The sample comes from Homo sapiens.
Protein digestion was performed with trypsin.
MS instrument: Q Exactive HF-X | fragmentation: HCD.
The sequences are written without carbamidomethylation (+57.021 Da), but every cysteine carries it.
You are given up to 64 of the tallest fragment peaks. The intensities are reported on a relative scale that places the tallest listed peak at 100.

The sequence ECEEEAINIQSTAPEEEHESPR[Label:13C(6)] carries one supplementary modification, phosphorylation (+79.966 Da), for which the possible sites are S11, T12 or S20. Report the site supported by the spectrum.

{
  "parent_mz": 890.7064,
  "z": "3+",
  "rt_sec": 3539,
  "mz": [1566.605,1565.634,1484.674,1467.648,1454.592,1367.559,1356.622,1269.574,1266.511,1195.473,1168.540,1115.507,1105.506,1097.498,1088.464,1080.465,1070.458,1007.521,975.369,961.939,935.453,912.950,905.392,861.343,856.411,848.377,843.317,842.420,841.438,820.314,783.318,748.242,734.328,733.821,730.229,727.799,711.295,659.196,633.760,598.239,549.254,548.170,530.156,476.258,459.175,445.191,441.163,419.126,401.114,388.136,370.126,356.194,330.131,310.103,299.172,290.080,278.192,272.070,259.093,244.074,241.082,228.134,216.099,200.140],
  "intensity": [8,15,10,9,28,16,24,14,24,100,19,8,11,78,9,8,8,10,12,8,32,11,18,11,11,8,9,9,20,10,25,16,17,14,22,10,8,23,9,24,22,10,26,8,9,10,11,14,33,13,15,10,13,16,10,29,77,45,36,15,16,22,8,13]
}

Supporting ion data: y9^2 at 598.239, y9 at 1195.473 and y10 at 1266.511. Fit: S20, not T12. The modification must be on S20, not on S11, to fit y9^2 at 598.239, y9 at 1195.473 and y10 at 1266.511. The site turns out to be S20: ECEEEAINIQSTAPEEEHES[Phospho]PR[Label:13C(6)].

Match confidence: secure
Annotation: y9 = 1195.473, y9-98 = 1097.498, y2 = 278.192, b2-18 = 272.070, int. EE = 259.093, b3-18 = 401.114, b2 = 290.080, y12 = 1454.592, b4-18 = 530.156, y13-17^2 = 783.318, y9^2 = 598.239, y10 = 1266.511, y12-98 = 1356.622, b5-18 = 659.196, y9-98^2 = 549.254, b6-18 = 730.229, int. IN = 228.134, y10-98 = 1168.540, y15^2 = 905.392, b6 = 748.242, int. EE-18 = 241.082, y11 = 1367.559, y13-17 = 1565.634, int. EEE-18 = 370.126, y11-98 = 1269.574, b3 = 419.126, int. IN-28 = 200.140, int. EEE = 388.136, int. EEA = 330.131, b8 = 975.369, y15-98^2 = 856.411, y16-98^2 = 912.950, b7 = 861.343, int. NIQ = 356.194, b4 = 548.170, y13-98 = 1484.674, y12^2 = 727.799, y3 = 445.191, int. AIN = 299.172, b7-18 = 843.317, y10^2 = 633.760, b9 = 1088.464, int. EEEA = 459.175, y14^2 = 848.377, b9-18 = 1070.458, y4-98 = 476.258, y16^2 = 961.939, y5 = 711.295, int. QS = 216.099